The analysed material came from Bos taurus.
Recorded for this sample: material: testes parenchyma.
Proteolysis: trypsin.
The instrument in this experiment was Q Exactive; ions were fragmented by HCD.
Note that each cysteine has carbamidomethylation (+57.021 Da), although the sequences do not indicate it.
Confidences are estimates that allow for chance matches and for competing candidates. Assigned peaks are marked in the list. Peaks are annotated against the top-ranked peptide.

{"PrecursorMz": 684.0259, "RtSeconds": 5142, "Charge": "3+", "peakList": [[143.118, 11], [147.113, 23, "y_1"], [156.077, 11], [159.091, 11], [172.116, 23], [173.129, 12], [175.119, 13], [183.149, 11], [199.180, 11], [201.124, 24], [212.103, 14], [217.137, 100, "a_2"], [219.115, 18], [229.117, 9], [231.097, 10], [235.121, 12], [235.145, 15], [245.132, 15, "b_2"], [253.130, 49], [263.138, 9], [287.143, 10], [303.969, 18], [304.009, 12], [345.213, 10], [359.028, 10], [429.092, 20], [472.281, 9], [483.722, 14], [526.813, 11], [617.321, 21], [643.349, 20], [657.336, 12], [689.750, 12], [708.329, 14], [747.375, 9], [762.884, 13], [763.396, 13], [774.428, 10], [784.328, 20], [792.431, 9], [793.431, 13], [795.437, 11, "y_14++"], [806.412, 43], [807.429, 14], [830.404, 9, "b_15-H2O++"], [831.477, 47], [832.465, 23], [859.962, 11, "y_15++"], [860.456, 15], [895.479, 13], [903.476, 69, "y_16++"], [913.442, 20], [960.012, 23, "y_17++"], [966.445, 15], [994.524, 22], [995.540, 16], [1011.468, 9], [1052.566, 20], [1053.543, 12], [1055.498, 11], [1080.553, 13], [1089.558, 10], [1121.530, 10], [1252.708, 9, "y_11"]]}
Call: MLSESLHHGLDDIQTLIK
Match probability: 0.90
Formula: C89H148N24O29S
Theoretical neutral mass: 2049.0565 Da
Precursor error: -0.3 ppm
Intensity explained: 24%
Backbone bonds with an ion: 6 of 17
Taxon: Bos taurus
Residues the ladder does not order: S5-H7, H8-I17